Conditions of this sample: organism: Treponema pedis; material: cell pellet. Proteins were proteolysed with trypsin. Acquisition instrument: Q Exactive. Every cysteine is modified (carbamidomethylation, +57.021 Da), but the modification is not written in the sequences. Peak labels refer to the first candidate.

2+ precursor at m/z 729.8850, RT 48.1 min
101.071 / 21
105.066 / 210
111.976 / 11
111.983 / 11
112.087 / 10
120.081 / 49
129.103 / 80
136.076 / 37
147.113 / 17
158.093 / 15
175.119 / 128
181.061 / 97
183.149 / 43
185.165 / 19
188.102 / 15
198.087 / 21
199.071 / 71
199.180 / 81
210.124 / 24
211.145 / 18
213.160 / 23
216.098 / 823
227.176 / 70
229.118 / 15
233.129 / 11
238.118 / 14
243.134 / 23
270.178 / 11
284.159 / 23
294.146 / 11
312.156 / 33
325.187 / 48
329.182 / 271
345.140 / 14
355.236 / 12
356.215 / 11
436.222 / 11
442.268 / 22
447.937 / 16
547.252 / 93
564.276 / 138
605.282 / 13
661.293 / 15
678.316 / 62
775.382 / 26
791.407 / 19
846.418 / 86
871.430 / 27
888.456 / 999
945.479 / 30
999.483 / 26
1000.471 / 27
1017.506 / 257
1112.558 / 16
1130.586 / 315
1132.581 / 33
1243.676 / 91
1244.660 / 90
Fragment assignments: 175.119 [y1 +R], 564.276 [y4 +PYE], 678.316 [y5 +N], 791.407 [y6 +L], 888.456 [y7 +P], 1017.506 [y8 +E], 1130.586 [y9 +L], 1243.676 [y10 +L], 216.098 [b2 +SQ], 329.182 [b3 +L], 442.268 [b4 +L], 158.093 [y1-17], 547.252 [y4-17], 661.293 [y5-17], 871.430 [y7-17], 436.222 [y7-17^2], 999.483 [y8-18], 1000.471 [y8-17], 198.087 [b2-18], 199.071 [b2-17], 312.156 [b3-17], 188.102 [a2], 183.149 [internal PL-28], 199.180 [internal LL-28], 211.145 [internal PL], 227.176 [internal LL], 243.134 [internal LE], 325.187 [internal PLN], 355.236 [internal QLL], 101.071 [Q immonium], 112.087 [R-17 immonium], 136.076 [Y immonium]
Sequence: SQLLEPLNPYER
P(correct): 99%
Modified residues: none
Precursor error: +2.7 ppm
Intensity explained: 80%
Protein: RNA-binding protein KhpB (khpB, S6A2C2)
Precursor neutral mass: 1457.755 Da
Stretches of unproven order: S1-Q2, P9-E11